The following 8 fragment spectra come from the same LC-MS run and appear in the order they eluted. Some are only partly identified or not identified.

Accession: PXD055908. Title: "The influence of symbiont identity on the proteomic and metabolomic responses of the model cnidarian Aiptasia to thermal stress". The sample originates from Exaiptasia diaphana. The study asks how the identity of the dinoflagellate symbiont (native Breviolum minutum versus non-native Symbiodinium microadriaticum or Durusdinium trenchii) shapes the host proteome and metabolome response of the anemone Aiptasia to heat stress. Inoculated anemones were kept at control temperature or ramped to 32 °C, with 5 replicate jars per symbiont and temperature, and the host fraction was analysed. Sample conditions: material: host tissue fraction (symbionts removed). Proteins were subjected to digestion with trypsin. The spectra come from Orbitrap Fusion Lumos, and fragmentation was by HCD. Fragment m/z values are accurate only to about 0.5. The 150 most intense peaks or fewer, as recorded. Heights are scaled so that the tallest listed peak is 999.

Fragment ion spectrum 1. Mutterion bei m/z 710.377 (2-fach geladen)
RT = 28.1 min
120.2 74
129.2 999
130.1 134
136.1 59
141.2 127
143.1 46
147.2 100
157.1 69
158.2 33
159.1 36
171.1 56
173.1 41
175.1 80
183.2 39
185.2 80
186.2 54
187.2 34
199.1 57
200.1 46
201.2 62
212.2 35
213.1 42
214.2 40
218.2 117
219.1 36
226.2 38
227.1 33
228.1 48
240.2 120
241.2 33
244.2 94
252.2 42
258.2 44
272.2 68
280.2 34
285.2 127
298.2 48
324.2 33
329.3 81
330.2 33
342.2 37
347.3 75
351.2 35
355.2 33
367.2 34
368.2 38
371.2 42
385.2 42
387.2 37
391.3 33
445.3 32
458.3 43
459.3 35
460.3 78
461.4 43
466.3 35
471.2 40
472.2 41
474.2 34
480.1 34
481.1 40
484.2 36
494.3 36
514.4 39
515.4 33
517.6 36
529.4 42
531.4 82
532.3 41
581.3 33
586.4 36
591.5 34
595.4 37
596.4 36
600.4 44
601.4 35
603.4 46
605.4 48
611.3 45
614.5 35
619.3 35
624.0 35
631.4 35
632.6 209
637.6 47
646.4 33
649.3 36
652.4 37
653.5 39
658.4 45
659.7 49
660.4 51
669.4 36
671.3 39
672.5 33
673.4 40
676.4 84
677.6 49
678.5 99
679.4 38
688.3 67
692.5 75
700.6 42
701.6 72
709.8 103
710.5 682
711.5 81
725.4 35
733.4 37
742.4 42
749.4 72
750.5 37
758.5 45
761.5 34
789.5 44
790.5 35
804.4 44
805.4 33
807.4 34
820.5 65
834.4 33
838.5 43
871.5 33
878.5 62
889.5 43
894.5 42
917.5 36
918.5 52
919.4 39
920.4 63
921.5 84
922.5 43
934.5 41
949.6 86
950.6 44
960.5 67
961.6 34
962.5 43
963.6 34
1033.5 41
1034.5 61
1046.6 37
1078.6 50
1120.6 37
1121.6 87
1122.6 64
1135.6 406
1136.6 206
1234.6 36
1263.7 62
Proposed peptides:
- [+57.0215]-VKGEAEAFAIEAK 90%
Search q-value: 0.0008
Residues the ladder does not order: none
Peak identities: 120.2 [Imm-F], 129.2 [a1], 147.2 [y1], 157.1 [b1], 201.2 [y2-NH3], 218.2 [y2], 285.2 [b2], 329.3 [y3-H2O], 342.2 [b3], 347.3 [y3], 460.3 [y4], 471.2 [b4], 531.4 [y5], 632.6 [y12^2], 660.4 [y6-H2O], 671.3 [b6], 678.5 [y6], 679.4 [y6+i], 725.4 [b7-NH3], 742.4 [b7], 749.4 [y7], 750.5 [y7+i], 871.5 [b8-H2O], 878.5 [y8], 889.5 [b8], 949.6 [y9], 950.6 [y9+i], 960.5 [b9], 961.6 [b9+i], 1078.6 [y10], 1135.6 [y11], 1136.6 [y11+i], 1263.7 [y12]

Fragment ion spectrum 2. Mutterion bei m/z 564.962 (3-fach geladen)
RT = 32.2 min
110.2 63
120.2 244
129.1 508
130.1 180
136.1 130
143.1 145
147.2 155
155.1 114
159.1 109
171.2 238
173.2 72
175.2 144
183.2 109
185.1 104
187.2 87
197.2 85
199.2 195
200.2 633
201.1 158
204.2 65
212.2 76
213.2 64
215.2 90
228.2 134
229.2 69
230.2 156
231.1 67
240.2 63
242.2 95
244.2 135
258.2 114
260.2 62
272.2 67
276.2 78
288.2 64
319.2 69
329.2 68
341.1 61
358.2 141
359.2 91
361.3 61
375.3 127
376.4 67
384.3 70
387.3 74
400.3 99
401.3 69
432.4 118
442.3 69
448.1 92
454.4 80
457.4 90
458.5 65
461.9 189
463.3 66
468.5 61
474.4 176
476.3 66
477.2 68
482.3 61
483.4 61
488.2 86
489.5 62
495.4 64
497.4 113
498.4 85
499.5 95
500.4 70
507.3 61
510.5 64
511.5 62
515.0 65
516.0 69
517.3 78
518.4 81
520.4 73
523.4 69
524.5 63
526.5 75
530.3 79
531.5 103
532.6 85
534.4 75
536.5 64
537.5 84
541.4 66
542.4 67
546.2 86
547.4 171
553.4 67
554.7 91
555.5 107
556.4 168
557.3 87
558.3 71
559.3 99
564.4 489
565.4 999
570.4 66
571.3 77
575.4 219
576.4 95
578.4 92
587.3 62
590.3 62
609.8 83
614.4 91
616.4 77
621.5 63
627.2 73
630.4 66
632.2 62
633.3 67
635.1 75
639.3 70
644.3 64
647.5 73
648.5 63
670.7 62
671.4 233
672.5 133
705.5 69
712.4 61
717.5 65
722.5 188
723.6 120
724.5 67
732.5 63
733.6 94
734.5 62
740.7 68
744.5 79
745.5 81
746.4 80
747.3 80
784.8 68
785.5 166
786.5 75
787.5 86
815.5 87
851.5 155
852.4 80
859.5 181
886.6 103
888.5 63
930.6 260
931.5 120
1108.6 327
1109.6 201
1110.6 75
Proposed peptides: no peptide assigned

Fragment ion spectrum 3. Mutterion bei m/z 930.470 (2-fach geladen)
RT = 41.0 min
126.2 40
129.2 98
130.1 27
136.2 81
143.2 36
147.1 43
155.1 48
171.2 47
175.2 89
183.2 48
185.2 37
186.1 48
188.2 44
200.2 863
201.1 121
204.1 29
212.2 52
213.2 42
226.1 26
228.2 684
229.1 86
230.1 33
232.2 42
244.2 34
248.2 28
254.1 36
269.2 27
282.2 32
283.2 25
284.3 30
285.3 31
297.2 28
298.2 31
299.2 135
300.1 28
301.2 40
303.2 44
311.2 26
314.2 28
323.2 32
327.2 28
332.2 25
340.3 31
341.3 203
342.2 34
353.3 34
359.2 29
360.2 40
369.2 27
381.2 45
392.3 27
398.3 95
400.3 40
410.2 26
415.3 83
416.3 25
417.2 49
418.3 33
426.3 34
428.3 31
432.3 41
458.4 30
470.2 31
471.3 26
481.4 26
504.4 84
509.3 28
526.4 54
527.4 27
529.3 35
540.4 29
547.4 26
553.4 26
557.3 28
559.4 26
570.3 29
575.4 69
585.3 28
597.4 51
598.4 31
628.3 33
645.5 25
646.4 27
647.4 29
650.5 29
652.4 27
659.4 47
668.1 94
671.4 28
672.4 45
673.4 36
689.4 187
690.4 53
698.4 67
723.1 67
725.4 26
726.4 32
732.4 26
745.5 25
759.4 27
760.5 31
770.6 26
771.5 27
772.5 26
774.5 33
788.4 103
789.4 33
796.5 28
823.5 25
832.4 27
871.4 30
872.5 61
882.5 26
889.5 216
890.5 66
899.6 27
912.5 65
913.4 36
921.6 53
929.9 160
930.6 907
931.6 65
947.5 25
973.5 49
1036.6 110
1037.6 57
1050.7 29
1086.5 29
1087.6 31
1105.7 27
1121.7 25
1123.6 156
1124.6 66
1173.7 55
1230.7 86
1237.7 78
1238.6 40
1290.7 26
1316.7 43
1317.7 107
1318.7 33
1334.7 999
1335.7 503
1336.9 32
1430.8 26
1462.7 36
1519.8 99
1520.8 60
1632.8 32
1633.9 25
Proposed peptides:
- [+57.0215]-AVLGQPNSFTVNASNAGR 85%
- something unlisted 15%
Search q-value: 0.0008
Residues the ladder does not order: none
Peak identities: 129.2 [b1], 175.2 [y1], 200.2 [a2], 228.2 [b2], 232.2 [y2], 285.3 [y3-H2O], 303.2 [y3], 341.3 [b3], 398.3 [b4], 400.3 [y4-NH3], 417.2 [y4], 504.4 [y5], 509.3 [b5-NH3], 526.4 [b5], 575.4 [y6], 668.1 [y13^2], 672.4 [y7-NH3], 689.4 [y7], 690.4 [y7+i], 788.4 [y8], 789.4 [y8+i], 796.5 [a8], 889.5 [y9], 890.5 [y9+i], 1036.6 [y10], 1037.6 [y10+i], 1105.7 [y11-H2O], 1123.6 [y11], 1124.6 [y11+i], 1237.7 [y12], 1238.6 [y12+i], 1316.7 [y13-H2O], 1317.7 [y13-NH3], 1318.7 [y13-NH3+i], 1334.7 [y13], 1335.7 [y13+i], 1462.7 [y14], 1519.8 [y15], 1520.8 [y15+i], 1632.8 [y16], 1633.9 [y16+i]

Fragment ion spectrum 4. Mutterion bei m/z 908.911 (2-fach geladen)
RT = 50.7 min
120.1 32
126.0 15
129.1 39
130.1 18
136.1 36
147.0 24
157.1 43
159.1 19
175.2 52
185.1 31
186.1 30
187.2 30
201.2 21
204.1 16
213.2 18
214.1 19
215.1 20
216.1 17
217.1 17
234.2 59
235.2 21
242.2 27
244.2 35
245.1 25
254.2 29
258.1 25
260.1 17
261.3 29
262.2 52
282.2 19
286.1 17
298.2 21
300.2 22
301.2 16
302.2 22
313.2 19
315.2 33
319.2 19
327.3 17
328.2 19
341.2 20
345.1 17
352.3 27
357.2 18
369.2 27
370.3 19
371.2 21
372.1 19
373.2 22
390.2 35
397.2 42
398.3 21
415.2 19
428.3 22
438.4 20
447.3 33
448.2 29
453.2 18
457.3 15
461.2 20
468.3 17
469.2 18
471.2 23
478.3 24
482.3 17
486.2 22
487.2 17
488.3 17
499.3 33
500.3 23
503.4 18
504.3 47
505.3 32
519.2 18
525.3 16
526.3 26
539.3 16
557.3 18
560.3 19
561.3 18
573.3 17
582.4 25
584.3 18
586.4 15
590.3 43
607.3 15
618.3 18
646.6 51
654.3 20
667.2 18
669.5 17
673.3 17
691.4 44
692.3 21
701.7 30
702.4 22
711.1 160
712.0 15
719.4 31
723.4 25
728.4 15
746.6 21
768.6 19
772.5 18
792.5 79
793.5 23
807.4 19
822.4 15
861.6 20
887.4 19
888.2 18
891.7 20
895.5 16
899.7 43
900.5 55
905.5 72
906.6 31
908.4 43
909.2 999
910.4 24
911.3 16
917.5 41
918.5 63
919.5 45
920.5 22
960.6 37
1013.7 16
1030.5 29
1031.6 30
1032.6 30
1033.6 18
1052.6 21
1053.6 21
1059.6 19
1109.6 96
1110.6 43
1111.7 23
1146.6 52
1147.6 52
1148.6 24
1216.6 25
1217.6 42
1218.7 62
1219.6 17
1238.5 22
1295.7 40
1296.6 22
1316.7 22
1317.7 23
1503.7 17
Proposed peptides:
- NFGSDGEGFLTTAESQR via the M+1 peak 99%
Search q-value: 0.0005
Residues the ladder does not order: N1-F2, S4-D5, G6-E7, S15-Q16
Peak identities: 120.1 [Imm-F], 157.1 [y1-H2O], 175.2 [y1], 234.2 [a2], 244.2 [b2-H2O], 262.2 [b2], 302.2 [b3-NH3], 319.2 [b3], 390.2 [y3], 504.3 [b5-NH3], 519.2 [y4], 560.3 [b6-H2O], 590.3 [y5], 691.4 [y6], 692.3 [y6+i], 792.5 [y7], 793.5 [y7+i], 899.7 [parent-H2O^2], 905.5 [y8], 906.6 [y8+i], 1052.6 [y9], 1109.6 [y10], 1110.6 [y10+i], 1295.7 [y12], 1296.6 [y12+i]

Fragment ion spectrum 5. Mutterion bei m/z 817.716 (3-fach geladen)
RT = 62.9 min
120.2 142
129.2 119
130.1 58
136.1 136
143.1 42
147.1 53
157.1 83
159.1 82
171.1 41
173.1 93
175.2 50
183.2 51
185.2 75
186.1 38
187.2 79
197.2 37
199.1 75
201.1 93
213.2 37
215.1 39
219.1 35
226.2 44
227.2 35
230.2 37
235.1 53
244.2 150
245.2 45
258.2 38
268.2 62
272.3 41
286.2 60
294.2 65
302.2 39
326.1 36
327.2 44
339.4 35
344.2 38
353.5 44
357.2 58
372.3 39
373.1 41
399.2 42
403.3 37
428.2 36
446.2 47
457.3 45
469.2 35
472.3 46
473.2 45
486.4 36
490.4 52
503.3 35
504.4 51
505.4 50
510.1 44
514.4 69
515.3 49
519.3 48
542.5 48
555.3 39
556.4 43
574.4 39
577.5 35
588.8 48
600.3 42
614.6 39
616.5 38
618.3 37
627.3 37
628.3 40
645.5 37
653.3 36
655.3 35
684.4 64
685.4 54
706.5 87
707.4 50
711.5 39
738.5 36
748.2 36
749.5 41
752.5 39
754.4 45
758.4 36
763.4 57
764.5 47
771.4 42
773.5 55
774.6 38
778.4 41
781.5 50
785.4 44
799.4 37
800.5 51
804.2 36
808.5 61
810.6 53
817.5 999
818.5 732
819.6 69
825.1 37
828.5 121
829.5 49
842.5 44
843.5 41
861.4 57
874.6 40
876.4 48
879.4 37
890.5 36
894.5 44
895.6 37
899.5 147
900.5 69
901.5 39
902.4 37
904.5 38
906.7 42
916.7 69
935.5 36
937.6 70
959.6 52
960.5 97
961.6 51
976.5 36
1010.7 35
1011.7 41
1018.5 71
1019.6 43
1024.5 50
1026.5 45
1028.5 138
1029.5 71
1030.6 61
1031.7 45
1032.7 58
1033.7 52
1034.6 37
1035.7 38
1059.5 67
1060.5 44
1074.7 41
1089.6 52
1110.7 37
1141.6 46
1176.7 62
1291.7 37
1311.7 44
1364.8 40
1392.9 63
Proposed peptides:
- DADSGDDGKVVYSIEAGSGLGYFK via the M+1 peak 99%
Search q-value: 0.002
Residues the ladder does not order: D1-A2, S4-G5, D6-K9, Y12-S13
Peak identities: 120.2 [Imm-F], 129.2 [y1-H2O], 136.1 [Imm-Y], 147.1 [y1], 159.1 [a2], 187.2 [b2], 294.2 [y2], 302.2 [b3], 428.2 [b5-H2O], 446.2 [b5], 457.3 [y3], 514.4 [y4], 627.3 [y5], 655.3 [b13^2], 684.4 [y6], 771.4 [y7], 828.5 [y8], 829.5 [y8+i], 861.4 [b9], 899.5 [y9], 900.5 [y9+i], 960.5 [b10], 961.6 [b10+i], 1028.5 [y10], 1029.5 [y10+i], 1059.5 [b11], 1060.5 [b11+i], 1141.6 [y11], 1291.7 [b13-H2O]

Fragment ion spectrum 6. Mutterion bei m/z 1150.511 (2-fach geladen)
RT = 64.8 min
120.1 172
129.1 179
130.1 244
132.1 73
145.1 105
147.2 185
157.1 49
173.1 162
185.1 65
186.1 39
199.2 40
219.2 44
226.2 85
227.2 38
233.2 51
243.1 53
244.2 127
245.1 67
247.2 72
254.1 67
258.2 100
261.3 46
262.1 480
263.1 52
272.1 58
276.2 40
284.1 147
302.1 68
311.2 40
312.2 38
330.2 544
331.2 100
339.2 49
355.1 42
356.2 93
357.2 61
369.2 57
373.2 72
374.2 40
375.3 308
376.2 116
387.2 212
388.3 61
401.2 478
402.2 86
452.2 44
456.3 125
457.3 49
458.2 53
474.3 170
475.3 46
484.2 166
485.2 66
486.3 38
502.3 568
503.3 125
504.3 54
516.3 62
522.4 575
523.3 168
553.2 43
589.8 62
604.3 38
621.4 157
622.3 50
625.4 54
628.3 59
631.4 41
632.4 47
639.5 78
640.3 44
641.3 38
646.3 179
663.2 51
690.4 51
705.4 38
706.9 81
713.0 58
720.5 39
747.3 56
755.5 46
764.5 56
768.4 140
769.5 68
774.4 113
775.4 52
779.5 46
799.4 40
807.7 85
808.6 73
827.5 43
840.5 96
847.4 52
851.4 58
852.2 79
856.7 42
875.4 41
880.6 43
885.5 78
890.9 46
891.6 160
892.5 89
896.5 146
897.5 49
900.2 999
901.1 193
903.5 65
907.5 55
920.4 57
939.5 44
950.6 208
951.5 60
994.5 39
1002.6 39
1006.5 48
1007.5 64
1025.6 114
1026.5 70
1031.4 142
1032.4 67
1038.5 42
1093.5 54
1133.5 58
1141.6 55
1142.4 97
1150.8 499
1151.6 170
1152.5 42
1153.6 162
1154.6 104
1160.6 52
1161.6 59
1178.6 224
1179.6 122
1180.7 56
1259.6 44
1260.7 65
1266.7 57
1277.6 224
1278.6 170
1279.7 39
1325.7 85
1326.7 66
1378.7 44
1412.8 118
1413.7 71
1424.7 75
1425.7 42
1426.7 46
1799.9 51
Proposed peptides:
- C[+39.9949]WATPSSDSGDKEQFVFIDK 75%
- something unlisted 25%
Peak identities: 120.1 [Imm-F], 129.1 [y1-H2O], 130.1 [y1-NH3], 147.2 [y1], 244.2 [y2-H2O], 262.1 [y2], 302.1 [a2], 330.2 [b2], 373.2 [a3], 375.3 [y3], 401.2 [b3], 402.2 [b3+i], 474.3 [a4], 484.2 [b4-H2O], 502.3 [b4], 503.3 [b4+i], 522.4 [y4], 523.3 [y4+i], 621.4 [y5], 622.3 [y5+i], 706.9 [y12^2], 768.4 [y6], 769.5 [y6+i], 840.5 [b15^2], 896.5 [y7], 897.5 [y7+i], 900.2 [y16^2], 950.6 [y17^2], 1007.5 [y8-H2O], 1025.6 [y8], 1026.5 [y8+i], 1032.4 [b10], 1141.6 [parent-H2O^2], 1153.6 [y9], 1154.6 [y9+i], 1325.7 [y11], 1326.7 [y11+i], 1412.8 [y12], 1413.7 [y12+i]

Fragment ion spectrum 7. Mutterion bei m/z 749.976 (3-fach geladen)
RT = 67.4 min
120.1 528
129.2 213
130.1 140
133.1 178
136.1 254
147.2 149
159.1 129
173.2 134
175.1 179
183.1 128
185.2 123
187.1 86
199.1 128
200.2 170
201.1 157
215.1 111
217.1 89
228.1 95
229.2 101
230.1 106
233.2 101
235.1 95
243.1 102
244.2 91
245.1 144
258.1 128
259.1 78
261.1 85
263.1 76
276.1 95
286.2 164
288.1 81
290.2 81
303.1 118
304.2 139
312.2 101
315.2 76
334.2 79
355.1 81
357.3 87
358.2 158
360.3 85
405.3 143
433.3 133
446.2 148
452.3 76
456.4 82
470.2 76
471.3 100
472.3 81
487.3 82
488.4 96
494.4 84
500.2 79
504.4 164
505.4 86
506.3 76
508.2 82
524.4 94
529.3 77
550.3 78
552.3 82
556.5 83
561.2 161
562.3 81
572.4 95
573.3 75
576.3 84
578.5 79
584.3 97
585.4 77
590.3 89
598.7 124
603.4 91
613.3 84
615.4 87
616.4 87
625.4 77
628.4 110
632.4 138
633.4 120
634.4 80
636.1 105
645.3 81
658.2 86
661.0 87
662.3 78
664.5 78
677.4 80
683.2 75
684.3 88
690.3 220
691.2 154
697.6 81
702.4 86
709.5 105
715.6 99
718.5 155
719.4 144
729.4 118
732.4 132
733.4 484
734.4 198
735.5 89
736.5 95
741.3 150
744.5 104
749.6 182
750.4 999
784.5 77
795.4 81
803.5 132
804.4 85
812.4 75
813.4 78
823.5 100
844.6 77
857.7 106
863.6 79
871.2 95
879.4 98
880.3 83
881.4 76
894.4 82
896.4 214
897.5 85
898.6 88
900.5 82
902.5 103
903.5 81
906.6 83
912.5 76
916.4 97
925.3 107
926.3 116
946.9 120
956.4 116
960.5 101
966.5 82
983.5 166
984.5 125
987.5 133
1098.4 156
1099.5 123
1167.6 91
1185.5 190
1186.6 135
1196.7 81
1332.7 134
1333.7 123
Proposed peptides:
- C[+39.9949]AAC[+57.0215]DELIFSDSYTQAEER 75%
- something unlisted 25%
Peak identities: 120.1 [Imm-F], 136.1 [Imm-Y], 175.1 [y1], 187.1 [a2], 215.1 [b2], 258.1 [a3], 286.2 [b3], 304.2 [y2], 433.3 [y3], 446.2 [b4], 504.4 [y4], 561.2 [b5], 632.4 [y5], 690.3 [b6], 733.4 [y6], 734.4 [y6+i], 844.6 [y14^2], 879.4 [y7-NH3], 896.4 [y7], 897.5 [y7+i], 916.4 [b8], 966.5 [y8-NH3], 983.5 [y8], 984.5 [y8+i], 1098.4 [y9], 1099.5 [y9+i], 1185.5 [y10], 1186.6 [y10+i], 1332.7 [y11], 1333.7 [y11+i]

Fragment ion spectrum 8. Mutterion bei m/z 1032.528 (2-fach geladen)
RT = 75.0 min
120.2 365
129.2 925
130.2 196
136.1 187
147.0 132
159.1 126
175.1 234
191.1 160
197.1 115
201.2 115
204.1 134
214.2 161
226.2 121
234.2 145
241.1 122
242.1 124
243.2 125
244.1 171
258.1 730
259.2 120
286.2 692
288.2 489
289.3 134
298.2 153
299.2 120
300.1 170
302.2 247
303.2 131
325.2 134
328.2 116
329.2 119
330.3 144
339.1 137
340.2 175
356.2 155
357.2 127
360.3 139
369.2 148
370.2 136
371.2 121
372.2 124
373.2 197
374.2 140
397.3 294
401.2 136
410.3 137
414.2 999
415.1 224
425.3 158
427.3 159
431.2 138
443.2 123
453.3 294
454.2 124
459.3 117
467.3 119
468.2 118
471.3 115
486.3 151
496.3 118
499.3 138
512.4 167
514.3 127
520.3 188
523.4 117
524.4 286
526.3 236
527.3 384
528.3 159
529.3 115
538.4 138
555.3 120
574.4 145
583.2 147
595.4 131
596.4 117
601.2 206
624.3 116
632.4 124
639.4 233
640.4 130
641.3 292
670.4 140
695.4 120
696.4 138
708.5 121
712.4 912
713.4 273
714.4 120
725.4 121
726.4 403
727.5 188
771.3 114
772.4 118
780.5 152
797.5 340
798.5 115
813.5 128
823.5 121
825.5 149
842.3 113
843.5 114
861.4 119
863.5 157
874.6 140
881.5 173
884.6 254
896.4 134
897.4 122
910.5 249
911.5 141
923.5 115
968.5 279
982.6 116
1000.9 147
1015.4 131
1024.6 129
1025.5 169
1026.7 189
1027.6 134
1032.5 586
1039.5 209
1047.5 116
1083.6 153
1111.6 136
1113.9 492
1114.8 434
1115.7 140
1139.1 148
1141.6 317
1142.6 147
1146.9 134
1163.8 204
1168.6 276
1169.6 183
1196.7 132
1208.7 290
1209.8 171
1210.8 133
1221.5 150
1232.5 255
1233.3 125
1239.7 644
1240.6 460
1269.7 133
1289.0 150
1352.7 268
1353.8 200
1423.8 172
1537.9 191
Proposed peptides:
- [+57.0215]-VEQINAIAEELASLEYSK 75%
- something unlisted 25%
Peak identities: 129.2 [a1], 136.1 [Imm-Y], 147.0 [y1], 234.2 [y2], 258.1 [a2], 286.2 [b2], 397.3 [y3 or b3-NH3], 414.2 [b3], 415.1 [b3+i], 499.3 [a4], 526.3 [y4], 527.3 [b4], 528.3 [b4+i], 624.3 [b5-NH3], 639.4 [y5], 640.4 [y5+i], 641.3 [b5], 695.4 [b6-NH3], 712.4 [b6 or y13^2], 726.4 [y6], 727.5 [y6+i], 797.5 [y7], 798.5 [y7+i], 825.5 [b7], 910.5 [y8], 911.5 [y8+i], 1025.5 [b9], 1039.5 [y9], 1168.6 [y10], 1169.6 [y10+i], 1239.7 [y11], 1240.6 [y11+i], 1352.7 [y12], 1353.8 [y12+i], 1423.8 [y13], 1537.9 [y14]